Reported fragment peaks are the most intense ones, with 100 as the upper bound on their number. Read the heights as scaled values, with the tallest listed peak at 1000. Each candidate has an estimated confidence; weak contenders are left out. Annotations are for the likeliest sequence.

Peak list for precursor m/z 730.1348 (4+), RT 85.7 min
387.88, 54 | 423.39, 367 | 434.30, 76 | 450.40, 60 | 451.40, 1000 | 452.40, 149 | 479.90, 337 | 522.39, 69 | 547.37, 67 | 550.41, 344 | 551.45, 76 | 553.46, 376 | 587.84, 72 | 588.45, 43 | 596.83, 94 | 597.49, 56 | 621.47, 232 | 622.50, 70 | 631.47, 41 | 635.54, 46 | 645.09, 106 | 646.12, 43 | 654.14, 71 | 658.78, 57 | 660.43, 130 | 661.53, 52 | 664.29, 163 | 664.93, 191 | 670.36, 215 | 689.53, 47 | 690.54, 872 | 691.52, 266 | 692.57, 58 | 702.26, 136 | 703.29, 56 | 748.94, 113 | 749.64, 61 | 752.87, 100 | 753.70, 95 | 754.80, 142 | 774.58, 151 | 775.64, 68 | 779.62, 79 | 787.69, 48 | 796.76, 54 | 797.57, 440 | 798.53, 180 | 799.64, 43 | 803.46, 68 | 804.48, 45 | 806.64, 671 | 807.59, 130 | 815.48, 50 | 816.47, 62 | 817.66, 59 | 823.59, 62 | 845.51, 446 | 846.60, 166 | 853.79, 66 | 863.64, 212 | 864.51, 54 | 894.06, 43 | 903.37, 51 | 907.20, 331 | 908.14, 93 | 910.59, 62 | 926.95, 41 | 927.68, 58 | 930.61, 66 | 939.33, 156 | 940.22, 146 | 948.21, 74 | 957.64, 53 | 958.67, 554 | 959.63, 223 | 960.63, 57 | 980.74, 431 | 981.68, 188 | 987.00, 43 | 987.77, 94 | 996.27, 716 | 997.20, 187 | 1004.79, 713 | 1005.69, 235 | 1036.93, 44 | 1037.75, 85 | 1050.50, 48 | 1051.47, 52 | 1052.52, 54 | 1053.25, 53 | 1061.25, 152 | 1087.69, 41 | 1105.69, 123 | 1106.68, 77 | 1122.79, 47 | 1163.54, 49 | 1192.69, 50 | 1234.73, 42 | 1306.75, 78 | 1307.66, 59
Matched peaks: 451.40 is y1 +K[iTRAQ8plex]; 550.41 is y2 +V; 621.47 is y3 +A; 806.64 is y11²⁺; 863.64 is y12²⁺ +N; 907.20 is y13²⁺ +S; 980.74 is y14²⁺ +F; 547.37 is b2 +[iTRAQ8plex]-EL; 660.43 is b3 +L; 774.58 is b4 +N; 845.51 is b5 +A; 423.39 is b5²⁺; 958.67 is b6 +L; 479.90 is b6²⁺; 1105.69 is b7 +F; 553.46 is b7²⁺; 1192.69 is b8 +S; 1306.75 is b9 +N; 748.94 is y10-H2O²⁺; 797.57 is y11-H2O²⁺; 1087.69 is b7-H2O; 452.40 is y1+i; 551.45 is y2+i; 622.50 is y3+i; 661.53 is b3+i; 775.64 is b4+i; 846.60 is b5+i; 959.63 is b6+i; 1106.68 is b7+i; 1307.66 is b9+i
First choice: [iTRAQ8plex]-ELLNALFSNPM[Dioxidation]DDNLIC[Carbamidomethyl]AVK[iTRAQ8plex]
Assignment confidence: 40%
Not ruled out: none found

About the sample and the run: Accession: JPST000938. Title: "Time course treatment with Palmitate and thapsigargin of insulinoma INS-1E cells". The specimen is from Rattus rattus. Conditions of this sample: material: INS-1E insulinoma cells; strain: INS-1E. Digested with trypsin. Setup: LTQ Orbitrap Velos, CID. Fragment tolerance: 0.5 m/z.